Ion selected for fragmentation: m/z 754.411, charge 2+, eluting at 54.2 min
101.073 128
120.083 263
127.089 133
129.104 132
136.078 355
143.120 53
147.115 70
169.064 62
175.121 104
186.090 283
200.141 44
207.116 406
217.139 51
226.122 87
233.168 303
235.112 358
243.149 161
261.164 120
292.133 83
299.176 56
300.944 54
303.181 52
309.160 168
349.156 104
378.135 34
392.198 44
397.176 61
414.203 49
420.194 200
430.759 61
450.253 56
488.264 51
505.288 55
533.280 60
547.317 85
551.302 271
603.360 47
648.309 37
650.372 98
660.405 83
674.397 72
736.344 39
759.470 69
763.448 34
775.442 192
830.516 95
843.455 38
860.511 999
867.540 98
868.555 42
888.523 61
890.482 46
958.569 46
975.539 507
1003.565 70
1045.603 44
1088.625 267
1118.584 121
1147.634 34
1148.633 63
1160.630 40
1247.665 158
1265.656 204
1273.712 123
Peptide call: AYGQIDPLVTFQR, confident
Mods: none | Theoretical neutral mass: 1506.7831 Da | Intensity explained: 60% | Source protein: Protein translocase subunit SecA (secA, A0A2X0Q177)
Peaks accounted for: 101.073 = Q immonium | 120.083 = F immonium | 136.078 = Y immonium | 175.121 = y1 | 186.090 = internal GQ | 207.116 = a2 | 235.112 = b2 | 292.133 = b3 | 299.176 = internal GQI | 303.181 = y2 | 349.156 = internal YGQ | 392.198 = a4 | 414.203 = internal GQID | 420.194 = b4 | 430.759 = y7^2 | 450.253 = y3 | 505.288 = a5 | 533.280 = b5 | 551.302 = y4 | 648.309 = b6 | 650.372 = y5 | 860.511 = y7 | 975.539 = y8 | 1088.625 = y9 | 1273.712 = y11

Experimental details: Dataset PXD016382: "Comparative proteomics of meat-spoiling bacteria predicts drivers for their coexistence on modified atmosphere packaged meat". Protease used: trypsin. Precursors were fragmented using HCD; instrument: Q Exactive HF-X.